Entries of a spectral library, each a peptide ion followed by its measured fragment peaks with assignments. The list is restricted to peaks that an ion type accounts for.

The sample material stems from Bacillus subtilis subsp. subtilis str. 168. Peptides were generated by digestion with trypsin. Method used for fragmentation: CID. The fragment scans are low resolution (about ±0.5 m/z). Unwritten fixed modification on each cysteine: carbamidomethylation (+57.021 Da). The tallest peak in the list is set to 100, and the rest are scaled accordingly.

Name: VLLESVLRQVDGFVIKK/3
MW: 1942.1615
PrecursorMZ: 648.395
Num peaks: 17
213.20 4 b2
519.78 3 b9++
577.83 13 y15+++
595.54 5 y10++
691.50 6 y6
692.55 2 y6 iso1
701.70 4 y12++
745.21 23 y13++
806.59 9 y7
807.50 2 y7 iso1
809.70 31 y14++
857.34 10 y15-H2O++
866.26 100 y15++
910.46 3 b8
922.90 10 y16++
1033.76 3 y9
1038.76 2 b9
Confidence: 99%

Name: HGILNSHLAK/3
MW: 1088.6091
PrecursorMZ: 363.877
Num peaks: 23
110.11 15 Imm-H
129.12 25 y1-H2O
147.14 17 y1
195.08 18 b2
218.16 10 y2
234.73 12 y4++
278.26 24 y5++
308.17 34 b3
331.32 38 y3
335.34 9 y6++
357.97 96 p-H2O+++
380.22 48 b7++
391.85 17 y7++
421.28 34 b4
436.85 78 b8++
468.28 37 y4
472.39 100 b9++
476.74 30 y9++
535.30 23 b5
555.41 22 y5
604.33 8 b6-H2O
622.38 14 b6
669.40 10 y6
Confidence: 99%